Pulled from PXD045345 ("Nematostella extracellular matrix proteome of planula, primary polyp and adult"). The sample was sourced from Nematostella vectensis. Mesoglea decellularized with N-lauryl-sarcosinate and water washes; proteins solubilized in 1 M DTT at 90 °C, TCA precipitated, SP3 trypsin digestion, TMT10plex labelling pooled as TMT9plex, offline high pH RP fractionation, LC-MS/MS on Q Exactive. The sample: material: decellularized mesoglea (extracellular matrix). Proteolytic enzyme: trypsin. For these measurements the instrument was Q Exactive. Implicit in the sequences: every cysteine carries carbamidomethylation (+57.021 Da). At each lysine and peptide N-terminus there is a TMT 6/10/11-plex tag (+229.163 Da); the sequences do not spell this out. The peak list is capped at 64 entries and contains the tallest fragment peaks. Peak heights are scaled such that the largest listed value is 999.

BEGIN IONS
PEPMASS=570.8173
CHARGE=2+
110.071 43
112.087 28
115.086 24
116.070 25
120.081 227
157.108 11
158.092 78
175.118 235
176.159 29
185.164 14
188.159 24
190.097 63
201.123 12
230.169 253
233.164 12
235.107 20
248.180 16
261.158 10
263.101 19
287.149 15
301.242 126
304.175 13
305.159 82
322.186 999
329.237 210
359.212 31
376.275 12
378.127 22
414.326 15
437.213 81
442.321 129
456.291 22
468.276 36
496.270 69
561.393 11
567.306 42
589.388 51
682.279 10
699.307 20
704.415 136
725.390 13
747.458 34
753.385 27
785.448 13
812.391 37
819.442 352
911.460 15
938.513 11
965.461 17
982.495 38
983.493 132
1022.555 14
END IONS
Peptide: VIFDDFR, high
Mods: only the fixed ones
Chemical formula: C51[13C]4H82N11[15N]O14
Monoisotopic mass: 1139.6178 Da
Mass error: +2.0 ppm
Matched intensity: 80%
Cleavages seen: 6 of 6
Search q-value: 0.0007
Source protein: Dolichyl-diphosphooligosaccharide--protein glycosyltransferase subunit STT3A (NEMVEDRAFT_v1g180767, A7RQD2)
Species: Nematostella vectensis
Order taken from the database: none
Explained peaks: Imm-R-NH3 = 112.087, Imm-F = 120.081, y1-H2O = 157.108, y1-NH3 = 158.092, y1 = 175.118, intact tag = 230.169, int(IF-CO) = 233.164, int(FD-CO) = 235.107, int(IF) = 261.158, int(FD) = 263.101, a1 = 301.242, y2-H2O = 304.175, y2-NH3 = 305.159, y2 = 322.186, b1 = 329.237, int(FDD) = 378.127, a2 = 414.326, y3 = 437.213, b2 = 442.321, a3 = 561.393, b3 = 589.388, y5-NH3 = 682.279, y5 = 699.307, b4 = 704.415, y6 = 812.391, b5 = 819.442